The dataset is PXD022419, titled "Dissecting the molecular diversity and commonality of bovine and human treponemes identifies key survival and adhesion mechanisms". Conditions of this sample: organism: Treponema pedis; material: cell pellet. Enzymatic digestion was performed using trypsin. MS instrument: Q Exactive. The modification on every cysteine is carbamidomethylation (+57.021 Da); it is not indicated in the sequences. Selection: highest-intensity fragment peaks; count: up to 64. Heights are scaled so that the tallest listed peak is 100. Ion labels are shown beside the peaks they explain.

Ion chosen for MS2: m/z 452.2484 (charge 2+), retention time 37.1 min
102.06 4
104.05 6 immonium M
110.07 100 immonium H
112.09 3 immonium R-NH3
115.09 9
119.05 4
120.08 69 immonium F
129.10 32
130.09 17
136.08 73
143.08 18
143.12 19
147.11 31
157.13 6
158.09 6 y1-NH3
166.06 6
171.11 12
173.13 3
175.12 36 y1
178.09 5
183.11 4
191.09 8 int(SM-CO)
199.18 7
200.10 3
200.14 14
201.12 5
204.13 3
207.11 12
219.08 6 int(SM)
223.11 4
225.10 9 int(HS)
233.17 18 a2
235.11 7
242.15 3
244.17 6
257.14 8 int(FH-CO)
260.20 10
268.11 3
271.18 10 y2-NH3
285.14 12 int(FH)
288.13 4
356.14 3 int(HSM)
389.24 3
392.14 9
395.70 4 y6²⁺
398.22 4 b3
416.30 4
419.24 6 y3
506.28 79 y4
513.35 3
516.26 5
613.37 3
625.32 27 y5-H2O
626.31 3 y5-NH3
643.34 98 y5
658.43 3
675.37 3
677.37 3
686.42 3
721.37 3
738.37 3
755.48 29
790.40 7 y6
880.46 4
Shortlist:
1. LFHSMLR - 95%
Molecular formula: C41H66N12O9S
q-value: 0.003
Protein: (Fe-S)-binding protein (TPE_1245, S5ZU81)
Protein positions: 413-419
Neutral mass: 902.482 Da
Stretches of unproven order: M5-L6
Probable second peptide in the scan: AVAAGMTPLELKR (3+), giving 171.11: b2, 242.15: b3, 416.30: y3, 658.43: y5, 755.48: y6